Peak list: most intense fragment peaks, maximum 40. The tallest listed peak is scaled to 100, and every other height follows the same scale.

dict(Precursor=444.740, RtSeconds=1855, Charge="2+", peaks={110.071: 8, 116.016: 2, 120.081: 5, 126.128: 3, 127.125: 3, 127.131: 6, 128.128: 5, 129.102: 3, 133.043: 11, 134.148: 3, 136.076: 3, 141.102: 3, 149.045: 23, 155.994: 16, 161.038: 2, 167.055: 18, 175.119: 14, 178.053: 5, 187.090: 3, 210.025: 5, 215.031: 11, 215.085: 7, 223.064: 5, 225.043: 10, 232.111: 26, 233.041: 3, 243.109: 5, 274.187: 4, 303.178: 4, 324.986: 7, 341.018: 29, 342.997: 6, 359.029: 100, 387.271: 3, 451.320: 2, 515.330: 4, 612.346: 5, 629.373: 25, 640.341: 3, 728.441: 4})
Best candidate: C(cam)VNQIVR
Reliability: very strong, 99%
Also possible: none found
Modifications: carbamidomethylation on C1; Elemental formula: C36H65N13O11S; Calculated mass: 887.4647 Da; Intensity explained: 24%; Cleavages seen: 6 of 6; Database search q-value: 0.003; Organism: Mus musculus; Observed mass: 887.465 Da; Termini: one end was not made by the enzyme; Order taken from the database: none
Peaks accounted for: {"232.111": "a2", "629.373": "y5", "175.119": "y1", "133.043": "a1", "612.346": "y5-17", "515.330": "y4", "728.441": "y6", "274.187": "y2", "387.271": "y3"}

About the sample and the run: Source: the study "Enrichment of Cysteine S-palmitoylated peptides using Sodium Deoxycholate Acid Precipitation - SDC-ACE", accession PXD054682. The study's record names Acyrthosiphon pisum and Mus musculus. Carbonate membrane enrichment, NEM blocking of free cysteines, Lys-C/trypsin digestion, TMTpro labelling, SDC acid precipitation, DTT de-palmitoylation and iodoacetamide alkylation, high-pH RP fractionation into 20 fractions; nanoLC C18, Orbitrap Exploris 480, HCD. Sample conditions: material: tissue membrane protein fraction (pooled TMT mix of six tissues); tmt channels: kidney, heart, brain, liver, brown adipose tissue, white adipose tissue (2 replicates each), tissue mixture; extract: SDC-ACE enriched de-palmitoylated peptides; method: TMTpro labelling, high pH RP fractionation, Orbitrap Exploris 480, HCD; fraction: high pH fraction 02. Protease used: trypsin. The method of fragmentation was HCD.